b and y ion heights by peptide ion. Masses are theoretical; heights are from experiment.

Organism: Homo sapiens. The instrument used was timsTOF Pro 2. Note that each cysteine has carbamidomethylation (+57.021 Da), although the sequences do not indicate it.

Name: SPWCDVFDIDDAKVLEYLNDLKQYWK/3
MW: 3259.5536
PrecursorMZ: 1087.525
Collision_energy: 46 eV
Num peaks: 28
333.192 32 y2
371.171 14 b3
433.250 57 y6++
496.255 26 y3
531.202 61 b4
646.229 49 b5
745.297 40 b6
752.409 69 y5
806.922 16 y12++
824.869 13 b14++
865.493 47 y6
881.411 51 b15++
892.366 13 b7
1007.393 45 b8
1013.536 21 y16++
1071.049 56 y17++
1094.563 34 y8
1120.477 13 b9
1141.028 47 b19++
1185.105 39 y19++
1207.647 30 y9
1258.639 69 y20++
1308.173 14 y21++
1319.131 13 b22++
1365.687 13 y22++
1445.702 100 y23++
1499.753 13 y11
1538.742 32 y24++

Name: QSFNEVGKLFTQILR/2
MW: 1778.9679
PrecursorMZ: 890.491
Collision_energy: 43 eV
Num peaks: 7
606.252 100 b5
762.342 51 b7
890.546 12 y7
1003.521 49 b9
1075.662 26 y9
1150.589 13 b10
1251.637 35 b11

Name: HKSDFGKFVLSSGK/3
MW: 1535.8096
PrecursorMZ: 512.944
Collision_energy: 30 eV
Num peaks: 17
291.166 31 y3
369.213 32 y7++
378.198 100 y4
400.706 12 b7++
461.771 66 y9++
468.220 58 b4
491.282 65 y5
523.775 60 b9++
535.306 41 y10++
590.351 34 y6
592.819 26 y11++
615.289 26 b5
636.335 54 y12++
672.310 52 b6
737.419 57 y7
800.405 21 b7
947.473 23 b8